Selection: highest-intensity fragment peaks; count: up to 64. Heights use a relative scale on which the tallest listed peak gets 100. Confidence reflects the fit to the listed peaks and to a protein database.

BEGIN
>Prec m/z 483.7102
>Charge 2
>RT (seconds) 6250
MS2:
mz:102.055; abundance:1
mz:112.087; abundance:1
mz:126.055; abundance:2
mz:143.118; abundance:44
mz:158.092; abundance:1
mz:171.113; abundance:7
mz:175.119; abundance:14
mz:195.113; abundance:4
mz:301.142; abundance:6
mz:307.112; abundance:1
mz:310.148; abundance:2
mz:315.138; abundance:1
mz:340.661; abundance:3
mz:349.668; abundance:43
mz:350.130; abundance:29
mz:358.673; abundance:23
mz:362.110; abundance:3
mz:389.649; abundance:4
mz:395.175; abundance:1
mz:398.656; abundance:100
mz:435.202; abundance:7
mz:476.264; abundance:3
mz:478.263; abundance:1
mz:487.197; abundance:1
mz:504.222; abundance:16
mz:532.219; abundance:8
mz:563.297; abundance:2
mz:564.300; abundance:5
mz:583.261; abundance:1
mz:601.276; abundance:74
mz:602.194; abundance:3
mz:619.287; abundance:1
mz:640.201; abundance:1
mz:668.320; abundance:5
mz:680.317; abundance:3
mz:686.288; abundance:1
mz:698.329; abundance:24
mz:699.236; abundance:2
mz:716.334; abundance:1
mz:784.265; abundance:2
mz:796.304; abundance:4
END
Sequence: GLPPS[Phospho]MER
How sure: very high, 99%
Chemical formula: C37H64N11O15PS | Explained intensity: 86% | Bond coverage: 5 of 7 | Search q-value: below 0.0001
Identified fragments: 175.119: y1, 435.202: y3, 602.194: y4, 350.130: y5++, 796.304: y6, 398.656: y6++, 171.113: b2, 532.219: b5, 158.092: y1-NH3, 504.222: y4-H3PO4, 601.276: y5-H3PO4, 301.142: y5-H3PO4++, 698.329: y6-H3PO4, 349.668: y6-H3PO4++, 389.649: y6-H2O++, 143.118: a2, 195.113: internal PP, 362.110: internal PPS[Phospho], 102.055: immonium E, 112.087: immonium R-NH3

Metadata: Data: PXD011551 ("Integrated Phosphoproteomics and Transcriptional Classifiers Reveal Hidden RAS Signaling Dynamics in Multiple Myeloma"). The biological source of the sample is Homo sapiens. Conditions of this sample: health: multiple myeloma; strain: AMO-1; extract: phosphopeptide enrichment (Fe3+-IMAC). Enzymatic digestion was performed using trypsin. Instrument used: Q Exactive Plus. Fragmentation used: HCD.